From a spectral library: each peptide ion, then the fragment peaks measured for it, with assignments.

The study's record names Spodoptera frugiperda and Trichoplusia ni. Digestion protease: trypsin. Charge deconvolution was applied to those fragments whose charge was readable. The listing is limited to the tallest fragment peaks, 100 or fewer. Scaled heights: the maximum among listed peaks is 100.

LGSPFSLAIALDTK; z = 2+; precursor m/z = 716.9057
110.072	14	?
115.087	13	?
120.081	62	imm(F)
129.066	4	?
129.102	37	y1-H2O
130.086	19	y1-NH3
133.043	15	?
136.076	38	?
139.086	5	?
143.118	6	a2
145.061	7	internal GS
147.113	30	y1
157.061	4	?
157.097	14	internal SP-CO
157.134	20	internal LA-CO
167.082	7	internal SP-H2O
171.113	47	b2
173.129	6	internal SL-CO
174.055	4	?
175.119	21	?
183.149	7	?
185.092	16	internal SP
185.128	19	internal LA
199.180	12	?
201.123	10	internal SL
212.140	6	?
213.124	7	?
215.139	5	?
217.133	75	internal PF-CO
218.133	8	?
219.113	5	?
220.075	8	?
224.103	5	?
227.175	9	?
229.119	9	internal LD
230.059	4	?
230.149	12	a3
232.075	6	?
233.164	4	?
235.107	7	internal FS
240.134	7	b3-H2O
242.150	4	?
243.134	4	?
244.093	6	?
245.128	37	internal PF
248.070	11	?
248.160	62	y2
249.161	16	?
258.145	18	b3
272.160	14	internal SLA
300.155	12	internal ALD
314.150	54	internal SPF-H2O
316.125	15	?
332.160	31	internal SPF
342.203	7	?
345.086	12	?
345.177	7	y3-H2O
363.097	48	?
363.187	26	y3
365.181	6	?
367.234	7	?
369.250	6	internal LAIA
385.245	7	internal SLAI
404.218	6	?
413.241	6	internal IALD
427.234	8	?
434.240	5	?
438.271	7	?
444.224	6	?
448.183	8	?
456.285	10	?
462.235	78	?
476.178	13	?
476.271	24	y4
484.273	5	?
488.288	5	?
498.268	5	?
516.283	15	internal PFSLA
547.309	55	y5
571.287	5	b6-H2O
585.315	6	?
629.361	4	?
632.340	13	?
660.398	38	y6
673.382	7	?
700.404	5	?
713.414	5	y7-H2O
731.431	56	y7
745.434	12	?
755.411	7	b8-H2O
844.510	36	y8
881.479	10	?
890.480	6	?
913.530	7	y9-H2O
931.546	100	y9
957.568	6	?
1078.615	40	y10
1157.655	7	y11-H2O
1175.668	34	y11
1319.722	7	y13
Match probability: 99%